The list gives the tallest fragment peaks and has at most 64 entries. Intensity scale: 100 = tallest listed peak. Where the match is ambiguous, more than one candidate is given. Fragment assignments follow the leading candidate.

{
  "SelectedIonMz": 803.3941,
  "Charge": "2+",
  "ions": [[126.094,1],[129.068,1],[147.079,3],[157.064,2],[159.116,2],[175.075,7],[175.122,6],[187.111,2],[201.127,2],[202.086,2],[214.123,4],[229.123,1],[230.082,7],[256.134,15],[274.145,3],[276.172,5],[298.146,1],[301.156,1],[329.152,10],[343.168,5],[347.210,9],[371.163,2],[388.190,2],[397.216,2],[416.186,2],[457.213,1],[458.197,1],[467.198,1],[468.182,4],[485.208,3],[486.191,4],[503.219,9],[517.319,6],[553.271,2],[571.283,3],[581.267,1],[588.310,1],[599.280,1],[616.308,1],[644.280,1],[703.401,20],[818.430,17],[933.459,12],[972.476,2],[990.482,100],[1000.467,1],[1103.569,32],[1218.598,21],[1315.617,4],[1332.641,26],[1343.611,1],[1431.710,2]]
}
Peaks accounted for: 175.12 (y1 +R), 276.17 (y2 +T), 347.21 (y3 +A), 175.08 (b2 +SS), 274.15 (b3 +V), 388.19 (b4 +N), 503.22 (b5 +D), 616.31 (b6 +I), 1431.71 (b13), 157.06 (b2-H2O), 256.13 (b3-H2O), 371.16 (b4-NH3), 485.21 (b5-H2O), 486.19 (b5-NH3), 599.28 (b6-NH3), 147.08 (a2), 588.31 (a6), 159.12 (int. SV-CO), 187.11 (int. SV), 201.13 (int. DI-CO), 202.09 (int. ND-CO), 214.12 (int. VN), 229.12 (int. DI), 230.08 (int. ND), 301.16 (int. SVN), 329.15 (int. VND), 343.17 (int. NDI), 416.19 (int. SVND)
Candidates, best first: {"SSVNDIGDDWK[Trimethyl]ATR": "85%", "something else": "15%"}
Protein match: Avidin (AVD, P02701)
Position in protein: 125-138
Species: Gallus gallus
Order taken from the database: G7-K11

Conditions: Species: Homo sapiens. Experimental condition: strain: HEK293T; material: cell lysate pulldown; extract: neutravidin affinity pulldown. Enzymatic digestion was performed using trypsin. The mass spectrometer used for acquisition was Orbitrap Exploris 480. Multiply charged fragments may be listed at their singly charged m/z, since the data were charge-deconvoluted.